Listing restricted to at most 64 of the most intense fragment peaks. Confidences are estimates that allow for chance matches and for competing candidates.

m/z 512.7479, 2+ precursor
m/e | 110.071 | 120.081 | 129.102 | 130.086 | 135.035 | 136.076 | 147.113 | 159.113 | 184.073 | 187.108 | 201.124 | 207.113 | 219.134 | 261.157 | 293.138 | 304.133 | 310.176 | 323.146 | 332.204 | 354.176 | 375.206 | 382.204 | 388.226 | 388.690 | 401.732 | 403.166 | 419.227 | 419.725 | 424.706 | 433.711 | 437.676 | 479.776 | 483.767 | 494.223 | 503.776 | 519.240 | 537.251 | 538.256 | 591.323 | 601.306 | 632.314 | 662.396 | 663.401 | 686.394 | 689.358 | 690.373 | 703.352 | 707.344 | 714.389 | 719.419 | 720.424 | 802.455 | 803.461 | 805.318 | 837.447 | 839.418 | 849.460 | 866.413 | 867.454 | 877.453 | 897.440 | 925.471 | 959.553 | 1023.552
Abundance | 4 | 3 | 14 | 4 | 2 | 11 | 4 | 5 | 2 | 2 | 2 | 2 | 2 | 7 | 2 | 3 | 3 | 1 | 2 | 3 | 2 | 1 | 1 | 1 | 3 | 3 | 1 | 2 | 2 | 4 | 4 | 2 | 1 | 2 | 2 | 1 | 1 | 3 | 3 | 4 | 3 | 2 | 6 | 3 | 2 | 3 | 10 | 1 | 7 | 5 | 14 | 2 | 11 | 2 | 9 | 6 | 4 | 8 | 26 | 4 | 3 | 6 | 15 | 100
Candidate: SAYASHFNK (prob. 99%)
Modifications: none; Calculated monoisotopic mass: 1023.4774 Da; Matched intensity: 19%; Measured neutral mass: 1023.481 Da
Assignments: 129.102 is y1-H2O, 136.076 is Imm-Y, 703.352 is y6, 866.413 is y7, 261.157 is y2, 130.086 is y1-NH3, 433.711 is y7++, 110.071 is Imm-H, 147.113 is y1, 632.314 is y5, 120.081 is Imm-F, 424.706 is y7-H2O++

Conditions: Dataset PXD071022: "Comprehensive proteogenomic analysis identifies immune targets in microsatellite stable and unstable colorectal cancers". Taxon: Homo sapiens. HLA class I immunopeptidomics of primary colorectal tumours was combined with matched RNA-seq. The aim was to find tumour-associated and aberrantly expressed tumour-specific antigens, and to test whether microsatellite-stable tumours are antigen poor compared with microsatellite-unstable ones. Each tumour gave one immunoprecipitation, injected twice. The analysis was done without digesting the sample with a protease. Recorded on Orbitrap Ascend.